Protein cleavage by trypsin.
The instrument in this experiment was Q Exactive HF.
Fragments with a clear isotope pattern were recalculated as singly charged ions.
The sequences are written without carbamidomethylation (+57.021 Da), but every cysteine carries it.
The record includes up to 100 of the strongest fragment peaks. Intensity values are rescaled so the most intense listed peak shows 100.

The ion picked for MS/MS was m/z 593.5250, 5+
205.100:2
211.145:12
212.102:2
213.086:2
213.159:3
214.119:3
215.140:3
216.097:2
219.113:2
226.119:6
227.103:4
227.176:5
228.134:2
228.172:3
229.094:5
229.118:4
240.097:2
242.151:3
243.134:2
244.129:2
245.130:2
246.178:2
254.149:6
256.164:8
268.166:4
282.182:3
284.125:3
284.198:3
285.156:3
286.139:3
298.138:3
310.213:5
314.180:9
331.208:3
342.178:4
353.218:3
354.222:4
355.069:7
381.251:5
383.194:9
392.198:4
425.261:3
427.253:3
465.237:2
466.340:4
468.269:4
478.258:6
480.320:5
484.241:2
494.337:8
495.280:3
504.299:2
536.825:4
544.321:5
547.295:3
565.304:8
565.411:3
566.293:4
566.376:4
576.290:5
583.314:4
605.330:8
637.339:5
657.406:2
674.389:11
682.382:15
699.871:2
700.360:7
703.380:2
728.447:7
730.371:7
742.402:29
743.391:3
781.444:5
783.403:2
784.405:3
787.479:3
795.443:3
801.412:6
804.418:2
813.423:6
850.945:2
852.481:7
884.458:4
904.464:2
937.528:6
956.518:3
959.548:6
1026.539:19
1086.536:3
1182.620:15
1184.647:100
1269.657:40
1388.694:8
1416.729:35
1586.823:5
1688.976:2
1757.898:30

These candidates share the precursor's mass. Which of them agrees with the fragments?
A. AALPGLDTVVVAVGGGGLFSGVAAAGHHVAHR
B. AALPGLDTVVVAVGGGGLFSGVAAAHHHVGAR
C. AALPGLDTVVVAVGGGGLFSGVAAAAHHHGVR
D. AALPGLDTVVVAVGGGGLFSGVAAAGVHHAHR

AALPGLDTVVVAVGGGGLFSGVAAAAHHHGVR, listed as C. Matches among the b and y ions: 14 for A, 14 for B, 17 for C and 14 for D.

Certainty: very strong
Annotated peaks: 331.208 y3 | 468.269 y4 | 605.330 y5 | 813.423 y7 | 884.458 y8 | 478.258 y9++ | 1026.539 y10 | 1182.620 y12 | 1269.657 y13 | 1416.729 y14 | 1586.823 y16 | 850.945 y18++ | 1757.898 y19 | 742.402 y24+++ | 256.164 b3 | 353.218 b4 | 937.528 b10 | 314.180 y3-NH3 | 699.871 y14-H2O++ | 700.360 y14-NH3++ | 228.172 a3 | 214.119 int VGG | 226.119 int SGV-H2O | 228.134 int AVG | 229.094 int GGGG | 242.151 int VAA | 244.129 int SGV | 268.166 int LPG | 282.182 int ALP | 285.156 int AVGG | 286.139 int GLD | 381.251 int LPGL | 383.194 int PGLD | 484.241 int PGLDT